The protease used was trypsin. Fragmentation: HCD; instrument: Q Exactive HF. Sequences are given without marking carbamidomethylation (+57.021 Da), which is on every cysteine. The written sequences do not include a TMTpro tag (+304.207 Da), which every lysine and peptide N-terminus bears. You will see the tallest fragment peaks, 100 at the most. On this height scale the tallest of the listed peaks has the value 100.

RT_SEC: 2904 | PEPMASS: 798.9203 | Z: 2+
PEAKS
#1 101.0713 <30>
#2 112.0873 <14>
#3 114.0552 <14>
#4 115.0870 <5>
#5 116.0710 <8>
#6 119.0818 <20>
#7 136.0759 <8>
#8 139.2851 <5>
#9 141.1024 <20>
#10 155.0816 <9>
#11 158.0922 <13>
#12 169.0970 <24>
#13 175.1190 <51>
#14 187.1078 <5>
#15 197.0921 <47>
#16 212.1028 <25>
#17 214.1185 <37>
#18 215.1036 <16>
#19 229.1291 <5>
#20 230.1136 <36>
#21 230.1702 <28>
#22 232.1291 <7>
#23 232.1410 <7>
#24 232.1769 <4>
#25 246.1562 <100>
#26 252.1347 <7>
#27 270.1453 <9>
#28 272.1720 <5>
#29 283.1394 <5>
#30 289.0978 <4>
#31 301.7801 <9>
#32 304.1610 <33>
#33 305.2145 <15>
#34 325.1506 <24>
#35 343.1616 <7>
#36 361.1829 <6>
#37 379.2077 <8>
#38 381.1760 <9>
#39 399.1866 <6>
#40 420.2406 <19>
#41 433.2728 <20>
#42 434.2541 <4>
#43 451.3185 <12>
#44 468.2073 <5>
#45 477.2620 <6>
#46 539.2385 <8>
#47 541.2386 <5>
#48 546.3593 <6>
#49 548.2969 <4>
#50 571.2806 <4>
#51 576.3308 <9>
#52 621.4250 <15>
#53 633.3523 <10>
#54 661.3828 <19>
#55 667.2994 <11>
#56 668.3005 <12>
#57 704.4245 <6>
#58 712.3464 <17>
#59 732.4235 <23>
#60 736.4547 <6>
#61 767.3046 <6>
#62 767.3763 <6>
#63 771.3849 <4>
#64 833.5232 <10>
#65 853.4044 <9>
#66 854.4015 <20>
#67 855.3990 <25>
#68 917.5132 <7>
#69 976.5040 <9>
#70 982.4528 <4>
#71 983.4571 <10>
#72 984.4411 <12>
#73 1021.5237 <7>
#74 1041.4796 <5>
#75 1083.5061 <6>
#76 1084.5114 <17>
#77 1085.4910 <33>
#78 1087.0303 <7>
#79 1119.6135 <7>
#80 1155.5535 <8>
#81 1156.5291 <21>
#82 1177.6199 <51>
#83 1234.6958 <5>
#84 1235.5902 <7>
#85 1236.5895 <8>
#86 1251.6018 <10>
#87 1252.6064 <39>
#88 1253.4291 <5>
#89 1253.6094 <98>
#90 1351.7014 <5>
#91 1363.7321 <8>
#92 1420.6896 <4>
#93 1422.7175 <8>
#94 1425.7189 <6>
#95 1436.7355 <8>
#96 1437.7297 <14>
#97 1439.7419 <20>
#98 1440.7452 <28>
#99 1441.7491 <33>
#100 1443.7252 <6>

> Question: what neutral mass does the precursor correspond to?
Neutral mass = 2 × (m/z − 1.00728) = 1595.826 Da.

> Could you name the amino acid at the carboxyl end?
It is arginine (R).

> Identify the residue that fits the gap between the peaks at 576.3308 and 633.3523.
The peaks are 57.0215 apart, matching glycine (G) with residue mass 57.0215.

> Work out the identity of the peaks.
112.0873 imm(R-NH3), 136.0759 imm(Y), 158.0922 y1-NH3, 175.1190 y1, 229.1291 y2-NH3, 246.1562 y2, 305.2145 intact tag, 361.1829 y3, 420.2406 b1, 477.2620 b2, 571.2806 y5-NH3, 576.3308 b3, 633.3523 b4, 704.4245 a5, 732.4235 b5, 1422.7175 b11

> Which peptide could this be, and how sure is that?
DGVGVYNNLDAR
Chance of being right: 0.99